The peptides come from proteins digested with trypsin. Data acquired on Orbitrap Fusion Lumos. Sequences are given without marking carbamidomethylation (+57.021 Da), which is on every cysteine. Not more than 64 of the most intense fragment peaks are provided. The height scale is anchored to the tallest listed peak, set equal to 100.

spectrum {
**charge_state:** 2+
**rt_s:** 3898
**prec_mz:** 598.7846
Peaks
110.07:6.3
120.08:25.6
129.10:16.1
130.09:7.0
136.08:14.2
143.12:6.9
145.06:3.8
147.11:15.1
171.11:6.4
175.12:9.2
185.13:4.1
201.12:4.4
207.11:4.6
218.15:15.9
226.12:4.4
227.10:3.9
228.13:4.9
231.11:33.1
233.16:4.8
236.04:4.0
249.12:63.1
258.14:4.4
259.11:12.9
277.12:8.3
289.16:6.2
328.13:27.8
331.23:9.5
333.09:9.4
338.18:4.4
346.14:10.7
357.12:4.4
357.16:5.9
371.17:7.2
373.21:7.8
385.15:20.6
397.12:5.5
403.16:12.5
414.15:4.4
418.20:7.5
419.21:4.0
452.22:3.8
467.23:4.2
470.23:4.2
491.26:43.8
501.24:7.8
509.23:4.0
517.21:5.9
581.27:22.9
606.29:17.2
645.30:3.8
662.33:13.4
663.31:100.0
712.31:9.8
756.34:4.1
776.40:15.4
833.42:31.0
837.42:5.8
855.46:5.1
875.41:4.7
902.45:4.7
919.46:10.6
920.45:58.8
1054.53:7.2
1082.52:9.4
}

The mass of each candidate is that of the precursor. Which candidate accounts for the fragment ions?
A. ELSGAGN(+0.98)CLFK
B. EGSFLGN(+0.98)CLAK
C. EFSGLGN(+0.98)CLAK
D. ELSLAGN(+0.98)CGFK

It is C, EFSGLGN(+0.98)CLAK.

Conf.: high
Identified fragments:
  147.11 y1
  218.15 y2
  331.23 y3
  491.26 y4
  606.29 y5
  663.31 y6
  776.40 y7
  833.42 y8
  920.45 y9
  277.12 b2
  129.10 y1-H2O
  130.09 y1-NH3
  201.12 y2-NH3
  259.11 b2-H2O
  346.14 b3-H2O
  403.16 b4-H2O
  249.12 a2
  143.12 int GL-CO
  145.06 int SG
  171.11 int GL
  185.13 int LA
  228.13 int GLG
  258.14 int SGL
  333.09 int GN(+0.98)C
  120.08 F immonium